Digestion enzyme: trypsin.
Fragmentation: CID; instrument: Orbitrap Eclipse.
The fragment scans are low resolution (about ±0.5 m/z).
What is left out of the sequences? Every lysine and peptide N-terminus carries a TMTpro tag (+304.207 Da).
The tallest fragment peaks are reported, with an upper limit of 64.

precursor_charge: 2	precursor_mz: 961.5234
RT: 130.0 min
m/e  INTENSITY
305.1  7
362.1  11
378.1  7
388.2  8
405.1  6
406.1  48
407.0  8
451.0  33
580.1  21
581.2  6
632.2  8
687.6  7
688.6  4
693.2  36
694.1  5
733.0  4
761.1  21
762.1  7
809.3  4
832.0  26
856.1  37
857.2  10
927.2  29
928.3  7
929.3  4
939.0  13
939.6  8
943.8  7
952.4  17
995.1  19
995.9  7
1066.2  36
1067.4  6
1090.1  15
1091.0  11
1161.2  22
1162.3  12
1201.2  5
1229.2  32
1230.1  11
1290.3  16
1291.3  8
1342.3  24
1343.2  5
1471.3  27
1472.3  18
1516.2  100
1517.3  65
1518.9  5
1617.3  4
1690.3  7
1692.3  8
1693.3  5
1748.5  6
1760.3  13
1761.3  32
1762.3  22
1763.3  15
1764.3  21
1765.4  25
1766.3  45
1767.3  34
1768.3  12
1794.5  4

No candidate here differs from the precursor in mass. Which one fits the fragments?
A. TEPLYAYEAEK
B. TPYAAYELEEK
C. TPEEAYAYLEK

C (TPEEAYAYLEK). b and y ions matched in the spectrum: 9 for A, 5 for B and 17 for C.

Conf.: secure
Interpreted peaks: 451.0 y1 | 580.1 y2 | 693.2 y3 | 856.1 y4 | 927.2 y5 | 1161.2 y7 | 1290.3 y8 | 632.2 b3 | 761.1 b4 | 832.0 b5 | 995.1 b6 | 1066.2 b7 | 1229.2 b8 | 1342.3 b9 | 1471.3 b10 | 733.0 a4 | 1201.2 a8 | 952.4 precursor-H2O²⁺ | 694.1 y3 isotope | 762.1 b4 isotope | 857.2 y4 isotope | 928.3 y5 isotope | 1067.4 b7 isotope | 1162.3 y7 isotope | 1230.1 b8 isotope | 1291.3 y8 isotope | 1343.2 b9 isotope | 1472.3 b10 isotope